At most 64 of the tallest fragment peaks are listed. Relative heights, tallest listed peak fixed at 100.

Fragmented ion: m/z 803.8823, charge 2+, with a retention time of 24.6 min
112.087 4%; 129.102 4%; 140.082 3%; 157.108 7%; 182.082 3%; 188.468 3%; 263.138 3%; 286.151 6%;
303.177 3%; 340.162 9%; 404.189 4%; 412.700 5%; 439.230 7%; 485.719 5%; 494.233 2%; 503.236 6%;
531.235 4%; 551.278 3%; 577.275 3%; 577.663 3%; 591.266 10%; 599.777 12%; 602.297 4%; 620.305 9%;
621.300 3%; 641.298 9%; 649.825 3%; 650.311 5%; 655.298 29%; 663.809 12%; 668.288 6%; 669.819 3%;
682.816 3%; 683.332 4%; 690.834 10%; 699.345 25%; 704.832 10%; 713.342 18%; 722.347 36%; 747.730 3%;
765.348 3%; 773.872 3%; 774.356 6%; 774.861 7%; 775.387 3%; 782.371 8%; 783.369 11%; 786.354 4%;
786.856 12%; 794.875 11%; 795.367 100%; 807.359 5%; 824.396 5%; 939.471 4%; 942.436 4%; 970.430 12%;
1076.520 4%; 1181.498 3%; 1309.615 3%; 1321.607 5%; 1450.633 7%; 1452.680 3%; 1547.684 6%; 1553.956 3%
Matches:
  RENMHRYPNQVY (confidence 99%)
PTMs: none; Formula: C69H103N23O20S; Calculated mass: 1605.7470 Da; Bond coverage: 9 of 11; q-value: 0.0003; Source protein: Major prion protein (PRNP, P04156); Order not shown by the fragments: N3-M4, P8-N9
Ion assignments:
ion	m/z
y1	182.082
y5	620.305
y6	783.369
y7	939.471
y8	1076.520
y10	1321.607
y11	1450.633
b2	286.151
b4	531.235
b5	668.288
b6	824.396
b6++	412.700
b7++	494.233
b9++	599.777
b10++	663.809
b11++	713.342
y2-H2O	263.138
b6-NH3	807.359
b6-NH3++	404.189
b7-NH3	970.430
b7-NH3++	485.719
b9-NH3++	591.266
b10-NH3++	655.298
b11-NH3++	704.832
a4	503.236
precursor-H2O++	794.875
precursor-NH3++	795.367
internal PNQ	340.162
internal PNQV	439.230
imm R-NH3	112.087

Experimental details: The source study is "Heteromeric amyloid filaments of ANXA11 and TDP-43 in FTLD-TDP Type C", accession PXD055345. The origin of the sample is Homo sapiens. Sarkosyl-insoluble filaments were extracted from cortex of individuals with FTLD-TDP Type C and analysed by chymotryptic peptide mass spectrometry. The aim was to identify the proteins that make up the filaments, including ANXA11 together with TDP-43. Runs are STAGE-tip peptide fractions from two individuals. Sample details: material: prefrontal cortex, sarkosyl-insoluble filament extract; clinical group: FTLD-TDP type C; extract: sarkosyl-insoluble, chymotrypsin digest; fraction: 3. Protease for the digest: chymotrypsin. Spectra from Q Exactive Plus, fragmentation method HCD.